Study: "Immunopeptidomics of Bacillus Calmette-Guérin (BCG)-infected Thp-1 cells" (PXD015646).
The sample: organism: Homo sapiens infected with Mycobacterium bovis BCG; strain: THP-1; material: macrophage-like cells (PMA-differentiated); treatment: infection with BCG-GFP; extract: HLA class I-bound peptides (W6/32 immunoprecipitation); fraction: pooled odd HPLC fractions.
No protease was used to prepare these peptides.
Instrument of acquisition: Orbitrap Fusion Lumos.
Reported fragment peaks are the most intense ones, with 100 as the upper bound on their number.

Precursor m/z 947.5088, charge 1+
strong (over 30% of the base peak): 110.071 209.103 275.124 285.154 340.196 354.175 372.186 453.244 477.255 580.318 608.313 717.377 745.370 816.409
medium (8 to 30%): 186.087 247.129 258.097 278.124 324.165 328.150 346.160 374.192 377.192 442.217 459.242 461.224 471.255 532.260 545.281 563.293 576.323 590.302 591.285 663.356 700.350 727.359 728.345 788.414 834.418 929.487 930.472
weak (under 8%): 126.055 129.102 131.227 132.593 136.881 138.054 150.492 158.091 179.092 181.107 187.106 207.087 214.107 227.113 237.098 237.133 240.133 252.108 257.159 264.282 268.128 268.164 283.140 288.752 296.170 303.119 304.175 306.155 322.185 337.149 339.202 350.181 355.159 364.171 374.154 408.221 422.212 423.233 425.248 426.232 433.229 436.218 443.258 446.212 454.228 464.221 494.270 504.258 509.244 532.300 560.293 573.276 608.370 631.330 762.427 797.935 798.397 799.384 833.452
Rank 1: NAVSVHHAL
Probability correct: 0.99
Monoisotopic mass: 946.4985 Da; Intensity explained: 78%; Bonds covered: 8 of 8; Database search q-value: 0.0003; Neutral mass: 946.502 Da; Order taken from the database: none
Annotated peaks: 608.313 = b6, 340.196 = y3, 275.124 = int HH, 354.175 = b4-H2O, 745.370 = b7, 477.255 = y4, 580.318 = a6, 717.377 = a7, 110.071 = immonium H, 453.244 = b5-H2O, 816.409 = b8, 372.186 = b4, 285.154 = b3, 209.103 = int HA, 247.129 = int HH-CO, 324.165 = int SVH, 663.356 = y6, 186.087 = b2, 590.302 = b6-H2O, 346.160 = int HHA, 930.472 = parent-NH3, 788.414 = a8, 591.285 = b6-NH3, 929.487 = parent-H2O, 728.345 = b7-NH3, 471.255 = b5, 459.242 = y4-H2O, 576.323 = y5, 727.359 = b7-H2O, 461.224 = int SVHH, 374.192 = int VHH, 158.091 = a2, 762.427 = y7, 306.155 = int SVH-H2O, 181.107 = int HA-CO, 237.133 = int VH, 799.384 = b8-NH3, 187.106 = int VS, 798.397 = b8-H2O, 257.159 = a3, 423.233 = int VSVH, 355.159 = b4-NH3, 322.185 = y3-H2O, 833.452 = y8, 454.228 = b5-NH3, 443.258 = a5